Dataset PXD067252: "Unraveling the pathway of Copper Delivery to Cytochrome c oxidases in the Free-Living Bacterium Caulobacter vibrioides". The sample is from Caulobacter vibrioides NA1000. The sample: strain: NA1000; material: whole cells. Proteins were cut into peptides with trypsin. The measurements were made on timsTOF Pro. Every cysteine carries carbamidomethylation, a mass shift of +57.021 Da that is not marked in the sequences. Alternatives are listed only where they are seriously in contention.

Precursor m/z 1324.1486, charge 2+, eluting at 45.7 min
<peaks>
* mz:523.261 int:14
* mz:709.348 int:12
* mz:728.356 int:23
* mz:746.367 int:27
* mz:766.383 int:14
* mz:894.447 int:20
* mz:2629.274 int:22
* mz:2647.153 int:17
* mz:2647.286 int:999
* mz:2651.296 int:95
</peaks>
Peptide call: IGGTASGTTPAYGMIDFIQGSVNYAR, probability 60%
Assignments:
2647.286,p+
746.367,b9+
728.356,b9-H2O+
894.447,y8+
766.383,y7+
523.261,y4+